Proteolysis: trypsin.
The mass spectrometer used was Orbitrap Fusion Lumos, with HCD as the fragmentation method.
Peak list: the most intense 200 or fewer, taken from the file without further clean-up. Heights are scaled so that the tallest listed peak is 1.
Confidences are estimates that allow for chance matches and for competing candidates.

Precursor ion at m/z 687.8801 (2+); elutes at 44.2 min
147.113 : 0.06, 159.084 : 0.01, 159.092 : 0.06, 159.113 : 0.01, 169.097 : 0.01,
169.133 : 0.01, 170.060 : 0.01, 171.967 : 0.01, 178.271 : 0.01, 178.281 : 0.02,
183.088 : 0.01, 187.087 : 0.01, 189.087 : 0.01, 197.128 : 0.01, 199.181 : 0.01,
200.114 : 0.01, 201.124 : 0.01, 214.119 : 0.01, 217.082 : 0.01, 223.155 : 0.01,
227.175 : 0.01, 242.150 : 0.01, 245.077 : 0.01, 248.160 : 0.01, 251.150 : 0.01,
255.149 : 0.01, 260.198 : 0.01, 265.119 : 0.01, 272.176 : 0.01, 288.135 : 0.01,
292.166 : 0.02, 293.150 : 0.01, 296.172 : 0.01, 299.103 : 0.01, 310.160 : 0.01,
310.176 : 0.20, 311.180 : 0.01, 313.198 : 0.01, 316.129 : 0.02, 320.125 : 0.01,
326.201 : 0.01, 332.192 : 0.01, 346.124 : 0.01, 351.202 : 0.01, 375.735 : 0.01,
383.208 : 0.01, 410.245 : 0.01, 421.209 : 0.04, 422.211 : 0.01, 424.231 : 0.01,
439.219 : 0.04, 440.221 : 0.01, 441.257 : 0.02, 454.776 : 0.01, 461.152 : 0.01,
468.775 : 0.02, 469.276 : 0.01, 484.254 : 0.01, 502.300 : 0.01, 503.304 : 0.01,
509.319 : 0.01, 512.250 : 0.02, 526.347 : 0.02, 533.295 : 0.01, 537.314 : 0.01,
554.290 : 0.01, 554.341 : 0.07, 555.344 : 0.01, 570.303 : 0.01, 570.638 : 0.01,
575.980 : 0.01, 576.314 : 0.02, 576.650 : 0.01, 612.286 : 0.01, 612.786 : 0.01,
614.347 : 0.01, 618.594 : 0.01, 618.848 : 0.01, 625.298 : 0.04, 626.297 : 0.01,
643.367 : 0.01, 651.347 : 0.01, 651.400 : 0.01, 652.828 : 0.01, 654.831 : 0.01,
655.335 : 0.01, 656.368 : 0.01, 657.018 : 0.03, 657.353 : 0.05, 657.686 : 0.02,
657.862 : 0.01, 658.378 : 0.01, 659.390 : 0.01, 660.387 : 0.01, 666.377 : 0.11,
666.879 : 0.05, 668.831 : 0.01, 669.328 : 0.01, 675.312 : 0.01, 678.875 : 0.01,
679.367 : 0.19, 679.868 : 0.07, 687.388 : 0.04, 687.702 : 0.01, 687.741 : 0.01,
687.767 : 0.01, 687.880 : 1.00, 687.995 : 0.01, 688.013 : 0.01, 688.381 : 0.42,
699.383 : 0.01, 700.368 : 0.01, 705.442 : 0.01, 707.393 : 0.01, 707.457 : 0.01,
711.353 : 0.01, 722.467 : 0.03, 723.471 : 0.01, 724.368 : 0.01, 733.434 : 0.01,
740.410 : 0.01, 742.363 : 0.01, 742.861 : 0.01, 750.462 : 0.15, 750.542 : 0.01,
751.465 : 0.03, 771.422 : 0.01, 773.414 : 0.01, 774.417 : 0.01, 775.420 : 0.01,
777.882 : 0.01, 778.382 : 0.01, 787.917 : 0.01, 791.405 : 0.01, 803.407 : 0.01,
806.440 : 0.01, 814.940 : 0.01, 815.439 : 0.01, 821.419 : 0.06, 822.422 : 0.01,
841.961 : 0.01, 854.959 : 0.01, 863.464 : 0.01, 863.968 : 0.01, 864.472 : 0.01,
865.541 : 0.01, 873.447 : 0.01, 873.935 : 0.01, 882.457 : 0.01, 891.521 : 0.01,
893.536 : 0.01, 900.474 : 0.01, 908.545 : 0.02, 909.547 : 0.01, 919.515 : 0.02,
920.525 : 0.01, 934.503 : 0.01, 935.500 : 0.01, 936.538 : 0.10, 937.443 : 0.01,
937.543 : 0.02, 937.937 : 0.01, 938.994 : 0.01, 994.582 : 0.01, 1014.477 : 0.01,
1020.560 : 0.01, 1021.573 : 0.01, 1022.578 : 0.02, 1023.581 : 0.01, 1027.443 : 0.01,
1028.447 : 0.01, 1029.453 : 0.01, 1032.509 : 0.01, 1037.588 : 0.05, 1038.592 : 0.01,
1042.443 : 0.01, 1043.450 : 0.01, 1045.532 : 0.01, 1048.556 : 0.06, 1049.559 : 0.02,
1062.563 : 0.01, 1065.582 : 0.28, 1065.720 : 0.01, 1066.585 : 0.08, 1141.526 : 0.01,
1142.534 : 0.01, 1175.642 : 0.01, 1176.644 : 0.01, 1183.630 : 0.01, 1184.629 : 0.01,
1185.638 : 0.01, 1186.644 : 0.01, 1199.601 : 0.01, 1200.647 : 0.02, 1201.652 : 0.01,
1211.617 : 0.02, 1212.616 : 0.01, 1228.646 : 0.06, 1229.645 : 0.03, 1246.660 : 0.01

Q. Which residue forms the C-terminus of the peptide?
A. That is lysine (K).

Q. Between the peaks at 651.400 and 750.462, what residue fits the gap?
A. Gap 99.062: valine (V), residue mass 99.068.

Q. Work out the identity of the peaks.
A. y_1+ 147.11; y_2+ 310.18; y_3+ 439.22; y_4+ 625.30; y_5+ 724.37; y_6+ 821.42; y_7+ 934.50; y_8+ 1062.56; y_9+ 1175.64; b_1+ 200.11; b_2+ 313.20; b_3+ 441.26; b_4+ 554.34; b_5+ 651.40; b_5++ 326.20; b_6+ 750.46; b_6++ 375.74; b_7+ 936.54; b_7++ 468.78; b_8+ 1065.58; b_8++ 533.30; b_9+ 1228.65; y_2-H2O+ 292.17; y_2-NH3+ 293.15; y_3-H2O+ 421.21; y_6-H2O+ 803.41; y_8-NH3+ 1045.53; b_2-NH3+ 296.17; b_3-NH3+ 424.23; b_4-NH3+ 537.31; b_6-NH3+ 733.43; b_7-NH3+ 919.52; b_8-NH3+ 1048.56; b_9-NH3+ 1211.62; a_4+ 526.35; a_6+ 722.47; a_7+ 908.55; a_8+ 1037.59; a_9+ 1200.65; precursor-H2O++ 678.88; precursor-NH3++ 679.37; precursor++ 687.88; internal PV-CO 169.13; internal PV 197.13; internal LQ 242.15; internal WE-CO 288.14; internal WE 316.13; internal PVW 383.21; internal PVWE 512.25; internal PVWEY 675.31; immonium W 159.09; y_2+ 13C 311.18; y_3-H2O+ 13C 422.21; y_3+ 13C 440.22; b_7++ 13C 469.28; b_4+ 13C 555.34; y_4+ 13C 626.30; precursor-NH3++ 13C 679.87; precursor++ 13C 688.38; a_6+ 13C 723.47; b_6+ 13C 751.47; y_6+ 13C 822.42; a_7+ 13C 909.55; b_7-NH3+ 13C 920.53; y_7+ 13C 935.50; b_7+ 13C 937.54; a_8+ 13C 1038.59; b_8-NH3+ 13C 1049.56; b_8+ 13C 1066.59; y_9+ 13C 1176.64; a_9+ 13C 1201.65; b_9-NH3+ 13C 1212.62; b_9+ 13C 1229.65

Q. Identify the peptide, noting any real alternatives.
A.
1. [+43.0058]-RLQLPVWEYK 85%

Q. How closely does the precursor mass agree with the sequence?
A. The mass error is +0.1 ppm, as the calculated m/z is 687.8801.